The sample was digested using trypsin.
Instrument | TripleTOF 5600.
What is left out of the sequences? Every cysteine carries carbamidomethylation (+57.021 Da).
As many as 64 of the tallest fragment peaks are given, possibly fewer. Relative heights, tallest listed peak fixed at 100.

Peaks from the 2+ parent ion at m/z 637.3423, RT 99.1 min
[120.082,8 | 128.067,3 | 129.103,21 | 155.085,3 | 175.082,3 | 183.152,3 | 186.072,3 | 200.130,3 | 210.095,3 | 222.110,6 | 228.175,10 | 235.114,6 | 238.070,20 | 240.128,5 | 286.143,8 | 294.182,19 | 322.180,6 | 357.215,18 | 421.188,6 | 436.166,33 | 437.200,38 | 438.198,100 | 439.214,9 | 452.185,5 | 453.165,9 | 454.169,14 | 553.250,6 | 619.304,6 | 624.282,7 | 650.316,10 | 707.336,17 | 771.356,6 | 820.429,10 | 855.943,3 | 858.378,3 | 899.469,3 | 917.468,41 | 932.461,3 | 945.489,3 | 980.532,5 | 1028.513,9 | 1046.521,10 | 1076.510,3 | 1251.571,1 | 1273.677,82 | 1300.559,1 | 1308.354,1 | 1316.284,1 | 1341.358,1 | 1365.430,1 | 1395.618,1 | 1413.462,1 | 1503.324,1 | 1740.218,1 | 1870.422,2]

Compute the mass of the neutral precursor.
Multiplying (m/z − 1.00728) by 2 gives a neutral mass of 1272.670 Da.

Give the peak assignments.
prec = 1273.68, y9 = 917.47, y1-H2O = 129.10, y2 = 294.18, b3 = 357.22, y7 = 707.34, y6 = 650.32, y8 = 820.43, y10 = 1046.52, b2 = 228.18, y10-H2O = 1028.51, Imm-F = 120.08, y9-H2O = 899.47

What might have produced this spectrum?
VKEPLGPSGDFK
Confidence: 0.99
Also possible: n/a

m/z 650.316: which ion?
m/z 650.316 is labelled y6, which refers to the last 6 residues (PSGDFK), charge 1+.

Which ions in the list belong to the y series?
y2, y6, y7, y8, y9 and y10.